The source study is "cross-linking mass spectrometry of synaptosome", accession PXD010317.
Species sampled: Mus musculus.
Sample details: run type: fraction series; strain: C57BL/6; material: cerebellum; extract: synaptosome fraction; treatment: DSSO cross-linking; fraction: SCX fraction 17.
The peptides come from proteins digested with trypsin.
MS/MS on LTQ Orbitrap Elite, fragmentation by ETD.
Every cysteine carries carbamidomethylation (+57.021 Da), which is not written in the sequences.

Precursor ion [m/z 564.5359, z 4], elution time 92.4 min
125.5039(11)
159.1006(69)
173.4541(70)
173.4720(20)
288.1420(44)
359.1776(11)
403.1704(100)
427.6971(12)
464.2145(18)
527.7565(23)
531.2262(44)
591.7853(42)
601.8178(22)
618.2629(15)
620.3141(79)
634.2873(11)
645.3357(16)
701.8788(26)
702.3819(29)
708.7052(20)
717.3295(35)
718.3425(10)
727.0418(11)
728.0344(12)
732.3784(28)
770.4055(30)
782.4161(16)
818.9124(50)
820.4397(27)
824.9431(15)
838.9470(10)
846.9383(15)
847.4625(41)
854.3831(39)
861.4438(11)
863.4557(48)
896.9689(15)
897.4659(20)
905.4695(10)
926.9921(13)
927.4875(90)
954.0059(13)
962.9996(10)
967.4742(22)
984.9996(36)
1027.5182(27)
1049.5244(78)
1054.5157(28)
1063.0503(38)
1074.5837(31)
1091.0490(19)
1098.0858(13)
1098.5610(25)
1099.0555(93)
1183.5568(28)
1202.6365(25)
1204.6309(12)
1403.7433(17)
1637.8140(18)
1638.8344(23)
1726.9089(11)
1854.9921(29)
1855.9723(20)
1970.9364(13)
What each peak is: 403.1704 is z3; 927.4875 is c16^2; 620.3141 is c5; 1049.5244 is c18^2; 159.1006 is z1; 818.9124 is z14^2; 863.4557 is c15^2; 531.2262 is z4; 288.1420 is z2; 591.7853 is z10^2; 854.3831 is z7; 984.9996 is c17^2; 717.3295 is z6; 1074.5837 is c9; 770.4055 is c13^2; 702.3819 is c12^2 isotope; 1054.5157 is z9; 701.8788 is c12^2; 1202.6365 is c10; 527.7565 is z9^2; 601.8178 is c10^2; 967.4742 is z8; 708.7052 is z18^3; 897.4659 is z15^2 isotope; 464.2145 is c4; 645.3357 is c11^2; 896.9689 is z15^2; 618.2629 is z5; 427.6971 is z7^2; 718.3425 is z6+H
Best hit: DAYPRFPPIQSIHVSQDER (high)
Mods: none; Calculated mass: 2254.1131 Da; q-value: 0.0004; From protein: H(+)/Cl(-) exchange transporter 7 (Clcn7, O70496); Protein positions: 711-729; Precursor neutral mass: 2254.114 Da